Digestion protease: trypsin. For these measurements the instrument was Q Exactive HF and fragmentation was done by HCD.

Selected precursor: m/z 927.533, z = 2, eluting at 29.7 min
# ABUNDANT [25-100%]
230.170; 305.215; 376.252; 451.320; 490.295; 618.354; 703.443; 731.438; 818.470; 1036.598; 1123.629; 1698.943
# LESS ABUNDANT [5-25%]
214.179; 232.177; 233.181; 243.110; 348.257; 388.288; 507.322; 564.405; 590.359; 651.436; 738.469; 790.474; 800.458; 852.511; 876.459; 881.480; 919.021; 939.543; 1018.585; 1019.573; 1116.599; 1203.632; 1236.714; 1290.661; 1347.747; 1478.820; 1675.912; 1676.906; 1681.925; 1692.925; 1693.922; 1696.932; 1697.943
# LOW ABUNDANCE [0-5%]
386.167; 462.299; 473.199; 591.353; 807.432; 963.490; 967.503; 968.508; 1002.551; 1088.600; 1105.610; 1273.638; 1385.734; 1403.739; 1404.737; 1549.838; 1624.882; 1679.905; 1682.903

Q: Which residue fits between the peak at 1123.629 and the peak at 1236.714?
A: Peak-to-peak difference 113.085; matches leucine or isoleucine (L/I), residue mass 113.084.

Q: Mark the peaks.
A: 451.320 y1 +K[+304.2071], 564.405 y2 +L, 651.436 y3 +S, 738.469 y4 +S, 852.511 y5 +N, 939.543 y6 +S, 1036.598 y7 +P, 1123.629 y8 +S, 1236.714 y9 +I, 1478.820 y11 +NQ, 376.252 b1 +[+304.2071]-A, 490.295 b2 +N, 618.354 b3 +Q, 731.438 b4 +I, 818.470 b5 +S, 1002.551 b7 +PS, 1116.599 b8 +N, 1203.632 b9 +S, 1290.661 b10 +S, 1403.739 b11 +L, 1018.585 y7-18, 1019.573 y7-17, 1105.610 y8-18, 1347.747 y10-17, 800.458 b5-18, 1273.638 b10-17, 1385.734 b11-18, 348.257 a1, 462.299 a2, 590.359 a3, 703.443 a4, 790.474 a5, 1088.600 a8, 919.021 prec-17^2, 243.110 internal-NQ, 386.167 internal-SPSN, 473.199 internal-PSNSS, 305.215 intact tag, 1404.737 b11 M+1

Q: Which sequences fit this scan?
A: [+304.2071]-ANQISPSNSSLK[+304.2071]
Assignment confidence: 99%
Competing matches: none in contention

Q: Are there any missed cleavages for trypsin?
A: Missed sites: 0.

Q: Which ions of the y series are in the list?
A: y1, y2, y3, y4, y5, y6, y7, y8, y9 and y11.